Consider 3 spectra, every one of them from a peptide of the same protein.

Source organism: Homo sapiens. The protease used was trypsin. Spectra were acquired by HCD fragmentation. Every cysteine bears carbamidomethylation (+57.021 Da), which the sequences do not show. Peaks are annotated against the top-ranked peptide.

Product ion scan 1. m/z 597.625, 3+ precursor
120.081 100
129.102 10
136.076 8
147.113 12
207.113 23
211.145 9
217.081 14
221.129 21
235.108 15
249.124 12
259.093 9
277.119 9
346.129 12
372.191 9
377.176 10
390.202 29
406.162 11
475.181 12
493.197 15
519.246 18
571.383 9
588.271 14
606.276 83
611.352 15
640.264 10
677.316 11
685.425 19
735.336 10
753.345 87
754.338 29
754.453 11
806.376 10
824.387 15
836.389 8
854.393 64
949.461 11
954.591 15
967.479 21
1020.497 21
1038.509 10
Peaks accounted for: 120.08 is Imm-F, 129.10 is y1-H2O, 147.11 is y1, 207.11 is a2, 217.08 is internal-SE, 221.13 is internal-TF-CO, 235.11 is b2, 249.12 is internal-TF, 259.09 is internal-EE, 277.12 is internal-EF, 372.19 is y3-H2O, 377.18 is y6(2+), 390.20 is y3, 406.16 is internal-EEF, 475.18 is b4-H2O, 493.20 is b4, 519.25 is y4, 588.27 is y5-H2O, 606.28 is y5, 640.26 is b5, 735.34 is b6-H2O, 753.35 is b6, 806.38 is b7-H2O, 824.39 is b7, 836.39 is y7-H2O, 854.39 is y7, 949.46 is y8-H2O, 967.48 is y8, 1020.50 is b9-H2O, 1038.51 is b9
Match: FSEEFLALTFSENEK
Probability correct: 0.99
Could also be: none close

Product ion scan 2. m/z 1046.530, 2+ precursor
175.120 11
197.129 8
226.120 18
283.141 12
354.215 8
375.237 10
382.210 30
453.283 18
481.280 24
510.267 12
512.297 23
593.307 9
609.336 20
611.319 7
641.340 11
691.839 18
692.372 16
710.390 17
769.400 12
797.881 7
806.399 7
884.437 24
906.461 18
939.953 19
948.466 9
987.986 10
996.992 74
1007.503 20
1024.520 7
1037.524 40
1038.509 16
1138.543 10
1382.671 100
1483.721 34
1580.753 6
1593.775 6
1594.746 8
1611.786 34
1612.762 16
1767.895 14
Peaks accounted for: 175.12 is y1, 197.13 is b2, 226.12 is internal-PQ, 283.14 is internal-PQG, 354.22 is a4, 375.24 is y3, 382.21 is b4, 453.28 is a5, 481.28 is b5, 510.27 is internal-PQGVQ, 512.30 is y4, 609.34 is b6, 611.32 is internal-PQGVQT, 641.34 is y5, 691.84 is y11(2+), 692.37 is b7-H2O, 710.39 is b7, 769.40 is y6, 797.88 is y13-NH3(2+), 806.40 is y13(2+), 884.44 is y15(2+), 906.46 is y7, 939.95 is y16-NH3(2+), 948.47 is y16(2+), 987.99 is y17-H2O(2+), 996.99 is y17(2+), 1007.50 is y8, 1037.52 is p-H2O(2+), 1138.54 is y9, 1382.67 is y11, 1483.72 is y12, 1580.75 is b14, 1593.78 is y13-H2O, 1594.75 is y13-NH3, 1611.79 is y13
Match: VPQGVQTPFMTHQEHSIR
Probability correct: 0.99
Could also be: none close

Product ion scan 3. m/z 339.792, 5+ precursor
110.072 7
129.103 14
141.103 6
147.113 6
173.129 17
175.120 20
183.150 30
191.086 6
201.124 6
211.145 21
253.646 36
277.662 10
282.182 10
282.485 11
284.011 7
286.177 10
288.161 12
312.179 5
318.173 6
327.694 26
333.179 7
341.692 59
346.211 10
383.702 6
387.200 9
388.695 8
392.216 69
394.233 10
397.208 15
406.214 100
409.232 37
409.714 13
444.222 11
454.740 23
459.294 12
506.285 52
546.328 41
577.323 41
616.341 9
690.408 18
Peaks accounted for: 110.07 is Imm-H, 175.12 is y1, 183.15 is internal-PL-CO, 211.15 is internal-PL, 253.65 is y4(2+), 277.66 is b5(2+), 282.18 is internal-PLA, 312.18 is y2, 333.18 is b6-NH3(2+), 341.69 is b6(2+), 394.23 is y7(2+), 397.21 is b7-H2O(2+), 406.21 is b7(2+), 409.23 is y3, 454.74 is b8(2+), 506.29 is y4, 577.32 is y5, 690.41 is y6
Match: RGRPSQEPPLAPPHR
Probability correct: 0.99
Could also be: none close

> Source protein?
Lysine-specific demethylase 9 (RSBN1, Q5VWQ0).

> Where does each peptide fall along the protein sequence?
RGRPSQEPPLAPPHR (100-114), VPQGVQTPFMTHQEHSIR (329-346), FSEEFLALTFSENEK (391-405).

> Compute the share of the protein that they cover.
The protein has 802 residues and they cover 48 of them (6%).